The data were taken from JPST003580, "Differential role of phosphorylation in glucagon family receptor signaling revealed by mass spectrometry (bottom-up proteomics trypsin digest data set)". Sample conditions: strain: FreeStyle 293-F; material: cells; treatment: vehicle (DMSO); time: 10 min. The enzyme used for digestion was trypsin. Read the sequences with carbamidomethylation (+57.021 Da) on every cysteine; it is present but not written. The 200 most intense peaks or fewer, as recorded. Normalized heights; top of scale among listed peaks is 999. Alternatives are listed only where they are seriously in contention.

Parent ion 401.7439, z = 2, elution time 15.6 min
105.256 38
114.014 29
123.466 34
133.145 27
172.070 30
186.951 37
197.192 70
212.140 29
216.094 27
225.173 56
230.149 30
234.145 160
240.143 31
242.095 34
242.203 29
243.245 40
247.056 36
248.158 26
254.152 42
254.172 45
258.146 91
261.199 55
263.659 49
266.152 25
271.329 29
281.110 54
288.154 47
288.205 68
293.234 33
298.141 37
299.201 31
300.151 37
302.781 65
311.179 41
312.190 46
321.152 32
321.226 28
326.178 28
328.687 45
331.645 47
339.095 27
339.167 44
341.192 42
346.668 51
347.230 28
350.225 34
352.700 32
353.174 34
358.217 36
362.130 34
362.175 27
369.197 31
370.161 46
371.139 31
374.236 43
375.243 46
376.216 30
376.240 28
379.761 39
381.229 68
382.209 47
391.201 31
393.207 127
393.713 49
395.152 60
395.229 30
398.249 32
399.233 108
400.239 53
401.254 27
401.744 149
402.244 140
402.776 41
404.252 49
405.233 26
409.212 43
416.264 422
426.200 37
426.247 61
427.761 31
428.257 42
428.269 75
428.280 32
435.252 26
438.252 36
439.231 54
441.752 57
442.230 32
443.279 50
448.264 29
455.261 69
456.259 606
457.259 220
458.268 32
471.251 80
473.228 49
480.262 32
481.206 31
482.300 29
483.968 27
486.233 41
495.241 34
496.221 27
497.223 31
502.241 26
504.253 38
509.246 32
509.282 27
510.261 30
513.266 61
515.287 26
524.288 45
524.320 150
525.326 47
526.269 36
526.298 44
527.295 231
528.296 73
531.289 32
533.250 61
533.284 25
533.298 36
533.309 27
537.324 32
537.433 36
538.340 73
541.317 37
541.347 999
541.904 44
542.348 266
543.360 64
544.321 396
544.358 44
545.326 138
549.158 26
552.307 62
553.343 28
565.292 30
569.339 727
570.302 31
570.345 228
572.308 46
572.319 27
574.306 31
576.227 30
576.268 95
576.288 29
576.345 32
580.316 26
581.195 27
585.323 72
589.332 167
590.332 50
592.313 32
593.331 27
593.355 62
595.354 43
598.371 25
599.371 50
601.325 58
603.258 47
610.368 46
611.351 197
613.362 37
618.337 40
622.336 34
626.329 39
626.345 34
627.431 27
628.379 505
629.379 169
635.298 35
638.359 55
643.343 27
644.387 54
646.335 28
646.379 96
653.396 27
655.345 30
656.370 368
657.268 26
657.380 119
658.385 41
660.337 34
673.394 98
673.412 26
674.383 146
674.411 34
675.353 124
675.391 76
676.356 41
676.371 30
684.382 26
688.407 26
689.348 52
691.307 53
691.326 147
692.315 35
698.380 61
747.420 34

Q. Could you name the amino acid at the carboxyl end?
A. Residue: lysine (K).

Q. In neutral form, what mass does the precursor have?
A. Using (m/z − 1.00728) × 2, the mass is 801.473 Da.

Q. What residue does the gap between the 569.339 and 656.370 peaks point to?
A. The gap comes to 87.031. The residue that fits is serine (S), residue mass 87.032.

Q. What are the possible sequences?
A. RLEGLSK (95%)

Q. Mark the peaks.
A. y2 234.15, y5-H2O²⁺ 258.15, b6²⁺ 328.69, y3 347.23, b3-H2O 381.23, b3-NH3 382.21, b3 399.23, b3 isotope 400.24, prec²⁺ 401.74, prec²⁺ isotope 402.24, y4 404.25, b4-H2O 438.25, b4-NH3 439.23, b4 456.26, b4 isotope 457.26, y5-H2O 515.29, y5 533.30, a5 541.35, a5 isotope 542.35, b5-NH3 552.31, b5 569.34, b5 isotope 570.35, a6 628.38, a6 isotope 629.38, b6-H2O 638.36, y6 646.38, b6 656.37

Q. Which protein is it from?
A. Ceramide synthase 5 (CERS5, Q8N5B7), residues 107 to 113; number of other genes with the same peptide: 1.

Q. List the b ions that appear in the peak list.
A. b3, b4, b5 and b6.

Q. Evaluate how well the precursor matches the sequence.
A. +3.0 ppm, based on a calculated m/z of 401.7427.